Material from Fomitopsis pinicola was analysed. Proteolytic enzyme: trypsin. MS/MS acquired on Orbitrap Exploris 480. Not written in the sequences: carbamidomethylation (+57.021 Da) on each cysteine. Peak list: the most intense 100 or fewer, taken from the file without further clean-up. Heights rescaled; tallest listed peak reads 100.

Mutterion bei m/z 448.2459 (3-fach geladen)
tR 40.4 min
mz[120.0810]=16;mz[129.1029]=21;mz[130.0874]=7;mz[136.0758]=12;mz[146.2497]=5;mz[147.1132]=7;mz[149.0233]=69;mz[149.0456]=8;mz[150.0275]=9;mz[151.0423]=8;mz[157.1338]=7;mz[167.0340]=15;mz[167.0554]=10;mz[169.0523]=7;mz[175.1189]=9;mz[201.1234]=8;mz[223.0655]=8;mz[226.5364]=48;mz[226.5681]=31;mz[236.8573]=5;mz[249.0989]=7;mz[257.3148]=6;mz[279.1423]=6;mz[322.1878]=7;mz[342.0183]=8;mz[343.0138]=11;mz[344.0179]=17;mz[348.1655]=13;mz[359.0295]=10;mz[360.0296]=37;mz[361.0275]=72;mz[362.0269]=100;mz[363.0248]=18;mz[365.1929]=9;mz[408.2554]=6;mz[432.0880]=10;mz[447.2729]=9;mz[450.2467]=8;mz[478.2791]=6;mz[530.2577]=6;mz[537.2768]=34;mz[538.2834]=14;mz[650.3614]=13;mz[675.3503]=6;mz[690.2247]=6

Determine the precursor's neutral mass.
1341.716 Da, found by subtracting 1.00728 from the m/z and multiplying the difference by 3.

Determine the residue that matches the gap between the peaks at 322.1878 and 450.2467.
That is a gap of 128.0589, so it matches glutamine (Q) (residue mass 128.0586).

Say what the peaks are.
imm(F) = 120.08, y1 = 175.12, b2-NH3 = 249.10, y2 = 322.19, b3-NH3 = 348.17, b3 = 365.19, y3 = 450.25, b4 = 478.28, y4 = 537.28, y4 isotope = 538.28, y5 = 650.36, b6-H2O = 675.35

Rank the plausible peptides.
QHVLSQLSQFR - high

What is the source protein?
p-loop containing nucleoside triphosphate hydrolase protein (DAEQUDRAFT_722934, A0A165SNV6, Daedalea quercina), residues 18 to 28.

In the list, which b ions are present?
b3 and b4.